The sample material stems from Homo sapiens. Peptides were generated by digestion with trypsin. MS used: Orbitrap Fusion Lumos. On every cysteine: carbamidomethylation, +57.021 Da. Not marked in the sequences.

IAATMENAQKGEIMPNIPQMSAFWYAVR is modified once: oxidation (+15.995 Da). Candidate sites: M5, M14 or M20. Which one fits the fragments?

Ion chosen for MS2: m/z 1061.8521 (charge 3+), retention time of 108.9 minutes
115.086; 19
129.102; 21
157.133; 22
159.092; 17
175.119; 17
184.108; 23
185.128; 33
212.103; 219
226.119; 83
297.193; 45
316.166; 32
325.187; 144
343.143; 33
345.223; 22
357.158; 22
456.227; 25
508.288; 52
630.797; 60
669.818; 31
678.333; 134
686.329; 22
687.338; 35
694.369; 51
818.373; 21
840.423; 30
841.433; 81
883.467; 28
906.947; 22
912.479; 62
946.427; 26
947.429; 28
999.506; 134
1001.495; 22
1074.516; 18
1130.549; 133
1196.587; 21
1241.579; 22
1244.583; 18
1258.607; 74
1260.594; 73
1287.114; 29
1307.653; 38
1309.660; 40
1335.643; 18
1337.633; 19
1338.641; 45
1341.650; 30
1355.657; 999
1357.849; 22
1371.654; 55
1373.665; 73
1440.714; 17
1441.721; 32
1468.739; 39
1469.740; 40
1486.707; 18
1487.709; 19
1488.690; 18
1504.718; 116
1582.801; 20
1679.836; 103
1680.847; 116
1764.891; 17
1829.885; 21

Take b12++ at 630.797, b12 at 1260.594 and b13 at 1373.665: this evidence fits M5 and not M14. Evidence: y11++ at 678.333, y9 at 1130.549 and y11 at 1355.657. Fits M5. Does not fit M20. The modified site is M5, giving IAATM(ox)ENAQKGEIMPNIPQMSAFWYAVR.

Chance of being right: 99%
Peak annotations: {"175.119": "y1", "345.223": "y3", "508.288": "y4", "694.369": "y5", "841.433": "y6", "912.479": "y7", "999.506": "y8", "1130.549": "y9", "1258.607": "y10", "1355.657": "y11", "678.333": "y11++", "1468.739": "y12", "1582.801": "y13", "1679.836": "y14", "840.423": "y14++", "185.128": "b2", "818.373": "b8", "946.427": "b9", "1074.516": "b10", "1260.594": "b12", "630.797": "b12++", "1373.665": "b13", "687.338": "b13++", "1504.718": "b14", "1338.641": "b24++", "1241.579": "y10-NH3", "1337.633": "y11-H2O", "669.818": "y11-NH3++", "1196.587": "b12-CH4SO", "1440.714": "b14-CH4SO", "1486.707": "b14-H2O", "1764.891": "b17-CH4SO", "157.133": "a2", "184.108": "internal-PN-CO", "212.103": "internal-PN", "226.119": "internal-PQ", "325.187": "internal-PNI", "343.143": "internal-MPN", "357.158": "internal-PQM", "456.227": "internal-IMPN", "159.092": "W immonium", "947.429": "b9 M+1", "1469.740": "y12 M+1", "1487.709": "b14-H2O M+1", "1680.847": "y14 M+1"}